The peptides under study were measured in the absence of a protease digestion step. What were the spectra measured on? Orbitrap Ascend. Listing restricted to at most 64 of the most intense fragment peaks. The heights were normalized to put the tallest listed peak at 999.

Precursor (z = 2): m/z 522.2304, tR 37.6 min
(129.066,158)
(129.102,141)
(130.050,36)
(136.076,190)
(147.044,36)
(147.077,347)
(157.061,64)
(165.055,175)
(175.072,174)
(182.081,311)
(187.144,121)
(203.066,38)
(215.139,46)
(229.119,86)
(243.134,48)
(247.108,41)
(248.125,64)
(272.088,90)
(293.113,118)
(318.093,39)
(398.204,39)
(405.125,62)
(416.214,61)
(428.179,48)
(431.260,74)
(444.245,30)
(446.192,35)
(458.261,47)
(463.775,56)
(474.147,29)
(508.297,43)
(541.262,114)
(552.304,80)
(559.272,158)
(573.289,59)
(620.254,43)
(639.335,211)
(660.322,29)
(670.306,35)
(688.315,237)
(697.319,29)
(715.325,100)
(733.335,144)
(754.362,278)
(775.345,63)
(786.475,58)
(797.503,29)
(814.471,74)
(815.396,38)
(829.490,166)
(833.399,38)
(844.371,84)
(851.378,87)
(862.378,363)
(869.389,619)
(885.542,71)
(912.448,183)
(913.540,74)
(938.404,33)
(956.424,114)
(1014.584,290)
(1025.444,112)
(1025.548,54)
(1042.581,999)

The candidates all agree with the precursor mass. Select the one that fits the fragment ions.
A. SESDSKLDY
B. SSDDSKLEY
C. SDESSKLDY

B fits best.

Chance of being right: 99%
Ion assignments: 869.389: y7, 862.378: b8, 147.077: a2, 182.081: y1, 754.362: y6, 639.335: y5, 136.076: imm Y, 175.072: b2, 733.335: b7, 293.113: y2-18, 956.424: y8, 715.325: b7-18, 272.088: b3-18, 851.378: y7-18, 844.371: b8-18, 552.304: y4, 157.061: b2-18, 405.125: b4, 243.134: int. LE, 458.261: int. SKLE, 215.139: int. LE-28, 620.254: b6, 318.093: int. SDD, 203.066: int. SD, 446.192: int. DDSK, 938.404: y8-18, 444.245: int. DSKL, 474.147: b5-18